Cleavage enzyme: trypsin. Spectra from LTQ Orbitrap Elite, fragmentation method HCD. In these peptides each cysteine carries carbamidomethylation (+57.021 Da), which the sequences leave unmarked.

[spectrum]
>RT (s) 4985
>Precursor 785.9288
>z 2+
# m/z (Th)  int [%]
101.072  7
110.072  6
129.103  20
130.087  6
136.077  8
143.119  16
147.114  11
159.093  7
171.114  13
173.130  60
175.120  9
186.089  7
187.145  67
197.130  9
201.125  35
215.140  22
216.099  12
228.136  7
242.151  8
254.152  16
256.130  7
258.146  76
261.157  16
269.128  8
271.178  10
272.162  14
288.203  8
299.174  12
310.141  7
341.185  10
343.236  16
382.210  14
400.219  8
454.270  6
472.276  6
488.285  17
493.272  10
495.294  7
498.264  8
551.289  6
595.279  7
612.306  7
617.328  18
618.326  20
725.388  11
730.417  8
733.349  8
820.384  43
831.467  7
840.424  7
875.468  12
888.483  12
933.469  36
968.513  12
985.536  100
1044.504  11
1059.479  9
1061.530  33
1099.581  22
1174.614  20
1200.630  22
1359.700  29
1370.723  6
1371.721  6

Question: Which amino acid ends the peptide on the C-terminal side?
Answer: Lysine, symbol K.

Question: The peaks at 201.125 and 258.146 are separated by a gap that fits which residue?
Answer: The interval measures 57.021 and matches glycine (G), residue mass 57.021.

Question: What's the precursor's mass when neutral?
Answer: 1569.843 Da, calculated as (m/z − 1.00728) × 2.

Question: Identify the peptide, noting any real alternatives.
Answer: SLGLTNPGTIENLNK, 0.99

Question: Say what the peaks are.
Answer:
985.536,y9+
258.146,b3+
187.145,int. LT-CO
173.130,a2+
201.125,b2+
1099.581,y10+
1200.630,y11+
215.140,int. LT
129.103,y1-H2O+
617.328,y5+
488.285,y4+
143.119,int. LG-CO
254.152,int. GLT-H2O
261.157,y2+
272.162,int. GLT
171.114,int. LG
968.513,y9-NH3+
216.099,int. TN
888.483,y8+
147.114,y1+
493.272,y9++
197.130,int. LT-H2O
730.417,y6+
269.128,int. NPG
831.467,y7+
256.130,int. PGT
612.306,int. PGTIEN
228.136,int. NL
454.270,b5-H2O+
130.087,y1-NH3+
472.276,b5+

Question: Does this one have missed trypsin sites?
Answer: No missed cleavages.